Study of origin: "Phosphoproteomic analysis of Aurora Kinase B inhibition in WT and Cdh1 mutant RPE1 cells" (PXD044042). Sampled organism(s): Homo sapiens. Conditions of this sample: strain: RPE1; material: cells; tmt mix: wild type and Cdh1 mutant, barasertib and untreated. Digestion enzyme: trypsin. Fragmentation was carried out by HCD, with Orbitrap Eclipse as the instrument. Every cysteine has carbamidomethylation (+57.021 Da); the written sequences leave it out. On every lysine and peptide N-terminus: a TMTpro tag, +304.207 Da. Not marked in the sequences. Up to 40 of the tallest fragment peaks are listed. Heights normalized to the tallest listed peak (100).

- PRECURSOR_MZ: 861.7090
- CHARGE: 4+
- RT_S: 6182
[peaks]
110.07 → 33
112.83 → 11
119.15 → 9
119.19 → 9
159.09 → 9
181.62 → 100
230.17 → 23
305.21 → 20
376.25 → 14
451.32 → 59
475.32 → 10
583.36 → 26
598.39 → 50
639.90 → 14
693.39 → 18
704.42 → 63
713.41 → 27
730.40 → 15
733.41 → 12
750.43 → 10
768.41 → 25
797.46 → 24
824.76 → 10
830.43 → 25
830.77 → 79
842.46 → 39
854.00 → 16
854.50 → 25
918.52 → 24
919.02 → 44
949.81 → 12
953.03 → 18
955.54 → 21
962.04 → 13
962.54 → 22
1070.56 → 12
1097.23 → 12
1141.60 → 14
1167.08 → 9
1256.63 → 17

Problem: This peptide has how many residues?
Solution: The peptide is 21 residues long.

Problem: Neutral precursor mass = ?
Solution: The neutral mass is 3442.807 Da, from (m/z − 1.00728) × 4.

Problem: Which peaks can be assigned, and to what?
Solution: y1 (451.32), y2 (598.39), y3 (713.41), y4 (842.46), y5 (955.54), y6 (1070.56), y7 (1141.60), y8 (1256.63), b1 (376.25), b2 (475.32), b4 (733.41), b5(2+) (583.36), b6(2+) (639.90), b7(2+) (704.42), b8(2+) (797.46), b9(2+) (854.00), b10(2+) (918.52), b11(2+) (962.04), b14(3+) (768.41), b16(3+) (830.43), b11-H2O(2+) (953.03), Imm-H (110.07), Imm-W (159.09), whole tag (305.21), b9(2+) iso1 (854.50), b10(2+) iso1 (919.02), b11(2+) iso1 (962.54)

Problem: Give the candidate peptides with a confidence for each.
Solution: AVEEKIEWLESHQDADIEDFK (confidence 0.99)

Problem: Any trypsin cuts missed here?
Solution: Yes, 1; the enzyme did not cut after K5.

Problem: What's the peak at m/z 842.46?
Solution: m/z 842.46 corresponds to y4, i.e. the last 4 residues (EDFK), charge 1+.

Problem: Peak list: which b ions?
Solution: b1, b2, b4, b5, b6, b7, b8, b9, b10, b11, b14 and b16.